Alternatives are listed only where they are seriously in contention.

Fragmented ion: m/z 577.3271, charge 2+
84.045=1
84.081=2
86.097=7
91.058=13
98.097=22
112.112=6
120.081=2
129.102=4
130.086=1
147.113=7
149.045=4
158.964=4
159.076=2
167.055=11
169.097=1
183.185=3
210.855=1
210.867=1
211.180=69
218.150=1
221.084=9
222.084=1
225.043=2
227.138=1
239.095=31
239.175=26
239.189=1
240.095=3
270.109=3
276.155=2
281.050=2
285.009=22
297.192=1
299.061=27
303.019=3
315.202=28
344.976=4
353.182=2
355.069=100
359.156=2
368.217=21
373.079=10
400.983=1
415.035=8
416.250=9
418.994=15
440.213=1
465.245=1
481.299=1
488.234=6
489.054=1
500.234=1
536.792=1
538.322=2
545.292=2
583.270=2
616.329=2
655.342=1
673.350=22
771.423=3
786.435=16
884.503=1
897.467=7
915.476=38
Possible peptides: {"(+26)-LVELGAETPAK": 0.85}
Calculated mass: 1152.6390 Da; Bond coverage: 9 of 10; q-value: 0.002
Fragment ions: 211.18 -> a2+, 915.48 -> y9+, 315.20 -> y3+, 239.18 -> b2+, 673.35 -> y7+, 368.22 -> b3+, 786.44 -> y8+, 416.25 -> y4+, 86.10 -> Imm-L/I, 897.47 -> y9-H2O+, 147.11 -> y1+, 112.11 -> a1+, 129.10 -> y1-H2O+, 616.33 -> y6+, 538.32 -> b5+, 84.08 -> Imm-K-NH3, 545.29 -> y5+, 359.16 -> internal GAET, 218.15 -> y2+, 297.19 -> y3-H2O+, 481.30 -> b4+, 169.10 -> internal PA, 130.09 -> y1-NH3+, 84.05 -> Imm-E-H2O, 655.34 -> y7-H2O+

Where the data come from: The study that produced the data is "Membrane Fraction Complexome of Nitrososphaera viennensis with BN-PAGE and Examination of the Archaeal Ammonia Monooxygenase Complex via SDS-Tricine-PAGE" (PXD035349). Sampled organism(s): Nitrososphaera viennensis EN76. Sample details: strain: EN76; material: membrane fraction; medium: freshwater medium with ammonium chloride and pyruvate; setting: continuous bioreactor culture; extract: n-dodecyl-beta-D-maltoside solubilised membrane proteins, gel bands. Proteolysis: trypsin. Data were collected on Q Exactive HF. Note that fragments of known charge are reported as if singly charged.